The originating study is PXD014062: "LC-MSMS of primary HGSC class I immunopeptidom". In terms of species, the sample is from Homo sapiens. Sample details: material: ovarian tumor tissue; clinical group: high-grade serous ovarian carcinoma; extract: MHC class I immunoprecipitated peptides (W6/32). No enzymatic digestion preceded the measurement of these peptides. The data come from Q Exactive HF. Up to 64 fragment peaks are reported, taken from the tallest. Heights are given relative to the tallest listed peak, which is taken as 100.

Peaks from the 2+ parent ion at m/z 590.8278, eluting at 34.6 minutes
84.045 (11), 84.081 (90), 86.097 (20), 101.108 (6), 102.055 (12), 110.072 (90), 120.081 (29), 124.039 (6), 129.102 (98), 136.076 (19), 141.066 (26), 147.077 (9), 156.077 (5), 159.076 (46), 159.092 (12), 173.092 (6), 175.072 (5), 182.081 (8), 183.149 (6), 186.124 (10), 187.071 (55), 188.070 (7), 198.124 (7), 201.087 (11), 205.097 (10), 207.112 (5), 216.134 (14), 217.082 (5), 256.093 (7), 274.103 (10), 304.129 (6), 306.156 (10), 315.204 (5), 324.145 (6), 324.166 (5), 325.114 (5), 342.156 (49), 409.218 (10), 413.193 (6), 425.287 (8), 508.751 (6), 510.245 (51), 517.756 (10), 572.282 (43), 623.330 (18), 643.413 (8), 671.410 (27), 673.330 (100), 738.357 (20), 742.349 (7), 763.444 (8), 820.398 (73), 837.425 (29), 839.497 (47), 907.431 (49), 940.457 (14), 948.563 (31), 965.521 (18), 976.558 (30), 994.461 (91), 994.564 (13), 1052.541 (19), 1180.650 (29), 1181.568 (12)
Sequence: KSKVDIPAHW (very strong)
Mods: none | Calculated monoisotopic mass: 1179.6400 Da | Precursor mass error: +0.9 ppm | Backbone bonds with an ion: 8 of 9 | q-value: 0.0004 | Observed mass: 1179.641 Da | Stretches of unproven order: K1-S2
Fragment matches:
84.045 11 unknown
84.081 90 K-NH3 immonium
86.097 20 L/I immonium
101.108 6 a1
102.055 12 unknown
110.072 90 H immonium
120.081 29 unknown
124.039 6 unknown
129.102 98 unknown
136.076 19 unknown
141.066 26 unknown
147.077 9 unknown
156.077 5 unknown
159.076 46 unknown
159.092 12 W immonium
173.092 6 unknown
175.072 5 unknown
182.081 8 unknown
183.149 6 unknown
186.124 10 unknown
187.071 55 unknown
188.070 7 unknown
198.124 7 b2-H2O
201.087 11 unknown
205.097 10 y1
207.112 5 unknown
216.134 14 b2
217.082 5 unknown
256.093 7 unknown
274.103 10 unknown
304.129 6 unknown
306.156 10 internal PAH
315.204 5 internal SKV
324.145 6 y2-H2O
324.166 5 unknown
325.114 5 unknown
342.156 49 y2
409.218 10 unknown
413.193 6 y3
425.287 8 b4-H2O
508.751 6 unknown
510.245 51 y4
517.756 10 unknown
572.282 43 unknown
623.330 18 y5
643.413 8 a6
671.410 27 b6
673.330 100 unknown
738.357 20 y6
742.349 7 unknown
763.444 8 unknown
820.398 73 unknown
837.425 29 y7
839.497 47 b8
907.431 49 unknown
940.457 14 unknown
948.563 31 a9
965.521 18 y8
976.558 30 b9
994.461 91 unknown
994.564 13 unknown
1052.541 19 unknown
1180.650 29 precursor
1181.568 12 unknown
Probable second peptide in the scan: GESSFTYRAY [z=2] - y1 at 182.081, b2 at 187.071, b3 at 274.103, y3 at 409.218, y4 at 572.282, y5 at 673.330, y6 at 820.398, y7 at 907.431, y8 at 994.461